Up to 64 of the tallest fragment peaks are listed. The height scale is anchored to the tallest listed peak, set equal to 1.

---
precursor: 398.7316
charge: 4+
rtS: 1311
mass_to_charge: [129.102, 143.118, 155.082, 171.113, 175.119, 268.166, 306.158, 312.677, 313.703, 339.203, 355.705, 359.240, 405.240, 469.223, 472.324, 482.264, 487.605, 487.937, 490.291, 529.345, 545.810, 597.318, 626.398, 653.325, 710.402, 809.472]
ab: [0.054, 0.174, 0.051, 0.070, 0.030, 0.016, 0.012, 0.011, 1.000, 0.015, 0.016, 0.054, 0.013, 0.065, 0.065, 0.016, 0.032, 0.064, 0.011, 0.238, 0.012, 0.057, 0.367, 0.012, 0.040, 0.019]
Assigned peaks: {"y1": 175.119, "y2": 306.158, "y3": 469.223, "y4": 597.318, "y5": 710.402, "y5^2": 355.705, "y6": 809.472, "y6^2": 405.240, "y8^2": 490.291, "y9-NH3^2": 545.810}
ID: IQDKQAVVLKYMR
Probability correct: 0.90
Also possible: nothing close
PTMs: none; Intensity explained: 11%; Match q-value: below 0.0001; Protein's organism: Akkermansia muciniphila; Order not shown by the fragments: I1-Q5, A6-V7

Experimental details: The sample analysed here came from Akkermansia muciniphila ATCC BAA-835. Protein cleavage by trypsin. Recorded with HCD fragmentation (instrument: Orbitrap Exploris 480).